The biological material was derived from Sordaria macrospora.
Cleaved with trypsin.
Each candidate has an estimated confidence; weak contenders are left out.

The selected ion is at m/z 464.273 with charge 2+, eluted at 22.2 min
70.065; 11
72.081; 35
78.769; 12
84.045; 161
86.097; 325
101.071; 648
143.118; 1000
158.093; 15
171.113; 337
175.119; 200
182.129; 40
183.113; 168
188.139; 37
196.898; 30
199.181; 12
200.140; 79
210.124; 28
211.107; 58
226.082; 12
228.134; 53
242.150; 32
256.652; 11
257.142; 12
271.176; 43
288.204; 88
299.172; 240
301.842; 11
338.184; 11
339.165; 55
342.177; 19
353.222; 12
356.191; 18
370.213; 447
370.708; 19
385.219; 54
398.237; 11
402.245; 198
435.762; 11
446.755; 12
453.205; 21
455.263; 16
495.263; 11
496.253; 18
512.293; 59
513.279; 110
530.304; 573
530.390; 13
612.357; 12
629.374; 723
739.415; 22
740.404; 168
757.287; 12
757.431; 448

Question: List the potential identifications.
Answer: GLQVQNIR
Conf.: confident

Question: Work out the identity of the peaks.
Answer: Imm-V at 72.081, Imm-Q-NH3 at 84.045, Imm-L/I at 86.097, Imm-Q at 101.071, a2 at 143.118, y1-NH3 at 158.093, b2 at 171.113, y1 at 175.119, int(QV-CO) at 200.140, int(QV) at 228.134, int(LQ) at 242.150, y4-NH3++ at 257.142, a3 at 271.176, y2 at 288.204, b3 at 299.172, int(VQN) at 342.177, int(QVQ) at 356.191, y6-NH3++ at 370.708, y3-NH3 at 385.219, b4 at 398.237, y3 at 402.245, y7++ at 435.762, p-H2O++ at 455.263, y4-H2O at 512.293, y4-NH3 at 513.279, y4 at 530.304, y5 at 629.374, y6-NH3 at 740.404, y6 at 757.431

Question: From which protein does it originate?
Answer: Fe2OG dioxygenase domain-containing protein (SMACR_05760, A0A8S8ZJZ9), residues 220 to 227.

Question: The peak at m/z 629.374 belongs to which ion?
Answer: It is y5 at m/z 629.374: the last 5 residues (VQNIR), charge 1+.